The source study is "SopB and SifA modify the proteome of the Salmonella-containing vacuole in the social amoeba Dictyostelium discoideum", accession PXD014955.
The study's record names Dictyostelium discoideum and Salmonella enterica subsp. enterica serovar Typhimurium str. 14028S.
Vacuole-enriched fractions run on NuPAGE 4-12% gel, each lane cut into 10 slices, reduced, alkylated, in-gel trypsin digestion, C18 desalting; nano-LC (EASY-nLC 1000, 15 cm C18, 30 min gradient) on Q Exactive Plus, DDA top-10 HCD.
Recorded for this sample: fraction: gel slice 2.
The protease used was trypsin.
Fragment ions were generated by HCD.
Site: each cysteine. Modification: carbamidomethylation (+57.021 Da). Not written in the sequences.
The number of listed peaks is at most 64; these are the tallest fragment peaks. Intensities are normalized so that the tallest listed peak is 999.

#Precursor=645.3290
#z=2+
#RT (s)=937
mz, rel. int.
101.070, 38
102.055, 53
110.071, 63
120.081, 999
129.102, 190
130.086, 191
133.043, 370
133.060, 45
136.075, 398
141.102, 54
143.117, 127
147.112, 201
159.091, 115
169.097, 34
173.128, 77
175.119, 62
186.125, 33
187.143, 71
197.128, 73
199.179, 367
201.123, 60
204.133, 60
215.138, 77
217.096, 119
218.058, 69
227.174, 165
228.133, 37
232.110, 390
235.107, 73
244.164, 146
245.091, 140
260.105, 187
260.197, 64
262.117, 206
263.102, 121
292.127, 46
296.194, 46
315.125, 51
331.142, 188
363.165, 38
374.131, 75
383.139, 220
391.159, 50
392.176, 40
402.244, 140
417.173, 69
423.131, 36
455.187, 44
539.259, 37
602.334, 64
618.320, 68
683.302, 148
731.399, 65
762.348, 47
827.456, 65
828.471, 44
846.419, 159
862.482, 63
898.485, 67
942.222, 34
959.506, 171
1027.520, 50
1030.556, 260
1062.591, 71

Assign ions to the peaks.
mz,ion
175.119,y1 +R
402.244,y4 +GLG
618.320,y6 +TD
731.399,y7 +I
846.419,y8 +D
959.506,y9 +L
1030.556,y10 +A
260.105,b2 +CV
331.142,b3 +A
133.043,a1
232.110,a2
228.133,int. GLG

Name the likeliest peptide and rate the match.
CVALDITDGLGR - 99%

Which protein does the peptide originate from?
ATP synthase F(1) complex catalytic subunit beta, mitochondrial (atp5f1b, Q55CS9, Dictyostelium discoideum), residues 160 to 171.

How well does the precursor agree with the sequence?
Taking 645.3295 as the calculated m/z, the error equals -0.8 ppm.

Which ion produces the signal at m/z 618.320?
For m/z 618.320, the assignment is y6: the last 6 residues (TDGLGR), charge 1+.